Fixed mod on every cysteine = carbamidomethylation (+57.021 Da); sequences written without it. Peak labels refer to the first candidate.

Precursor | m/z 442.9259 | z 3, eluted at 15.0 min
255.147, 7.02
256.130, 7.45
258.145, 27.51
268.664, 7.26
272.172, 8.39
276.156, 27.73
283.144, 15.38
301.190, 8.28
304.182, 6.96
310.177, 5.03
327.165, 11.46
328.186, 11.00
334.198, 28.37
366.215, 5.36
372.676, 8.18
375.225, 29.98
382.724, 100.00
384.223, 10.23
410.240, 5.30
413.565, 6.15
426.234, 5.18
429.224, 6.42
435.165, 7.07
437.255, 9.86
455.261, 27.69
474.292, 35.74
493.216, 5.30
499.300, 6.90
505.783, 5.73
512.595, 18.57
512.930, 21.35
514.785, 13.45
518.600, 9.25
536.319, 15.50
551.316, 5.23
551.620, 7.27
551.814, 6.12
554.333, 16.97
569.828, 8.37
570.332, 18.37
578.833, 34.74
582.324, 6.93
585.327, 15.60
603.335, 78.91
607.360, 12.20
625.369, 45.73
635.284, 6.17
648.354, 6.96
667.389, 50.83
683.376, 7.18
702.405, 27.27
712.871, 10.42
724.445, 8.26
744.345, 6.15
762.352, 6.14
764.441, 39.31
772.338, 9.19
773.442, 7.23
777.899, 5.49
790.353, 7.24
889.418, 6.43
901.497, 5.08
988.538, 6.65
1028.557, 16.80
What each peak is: y2 +EK = 276.16, y3 +V = 375.23, y4 +V = 474.29, y5 +E = 603.34, y6 +V = 702.41, y7 +A = 773.44, y10 +PGT = 1028.56, y10²⁺ = 514.79, y11²⁺ +K = 578.83, b6 = 554.33, b7 +A = 625.37, y2-H2O = 258.15, y5-H2O = 585.33, y10-H2O²⁺ = 505.78, y11-H2O²⁺ = 569.83, b6-H2O = 536.32, b6-H2O²⁺ = 268.66, b7-H2O = 607.36, b7-H2O²⁺ = 304.18, b12-NH3²⁺ = 582.32, p-NH3³⁺ = 437.26, int PGT = 256.13, int VEV-H2O = 310.18, int PGTA = 327.17, int VEV = 328.19, int KPGT = 384.22, int PGTAV = 426.23
Sequence: AVKPGTAVEVVEK (near certain, 99%)
Elemental formula: C59H103N15O19
Precursor error: +0.3 ppm
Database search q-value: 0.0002
Taxon: Myxococcus xanthus
Neutral mass: 1325.756 Da
Stretches of unproven order: A1-V2, P4-T6, E12-K13

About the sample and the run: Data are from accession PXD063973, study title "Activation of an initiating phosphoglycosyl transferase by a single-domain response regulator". The sample was sourced from Myxococcus xanthus DK 1622. Sample conditions: strain: DK1622 background; material: cells. Proteins were cut into peptides with trypsin. These are HCD spectra acquired on Orbitrap Exploris 480.